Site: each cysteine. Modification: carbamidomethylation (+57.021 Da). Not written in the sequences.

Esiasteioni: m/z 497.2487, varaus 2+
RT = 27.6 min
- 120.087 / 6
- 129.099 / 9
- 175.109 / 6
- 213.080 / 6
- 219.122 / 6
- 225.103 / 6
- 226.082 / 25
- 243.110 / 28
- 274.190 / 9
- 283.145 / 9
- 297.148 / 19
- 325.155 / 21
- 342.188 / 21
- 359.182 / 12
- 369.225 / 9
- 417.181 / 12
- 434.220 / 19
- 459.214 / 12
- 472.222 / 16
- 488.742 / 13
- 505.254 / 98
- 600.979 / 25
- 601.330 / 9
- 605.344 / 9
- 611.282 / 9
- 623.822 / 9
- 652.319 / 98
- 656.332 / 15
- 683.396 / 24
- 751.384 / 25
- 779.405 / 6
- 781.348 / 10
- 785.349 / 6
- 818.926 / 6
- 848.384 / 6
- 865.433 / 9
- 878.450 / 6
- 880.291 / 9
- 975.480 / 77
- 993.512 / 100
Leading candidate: QNVFACVR
Assignment confidence: confident, 99%
Precursor error: -3.4 ppm | Explained intensity: 49% | Cleavages seen: 6 of 7 | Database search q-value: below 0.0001 | Residues the ladder does not order: V7-R8
Ion assignments:
* 274.190 = y2
* 434.220 = y3
* 505.254 = y4
* 652.319 = y5
* 751.384 = y6
* 865.433 = y7
* 243.110 = b2
* 342.188 = b3
* 417.181 = y3-NH3
* 848.384 = y7-NH3
* 225.103 = b2-H2O
* 226.082 = b2-NH3
* 325.155 = b3-NH3
* 472.222 = b4-NH3
* 488.742 = precursor-NH3++

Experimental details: Proteolysis was carried out with trypsin.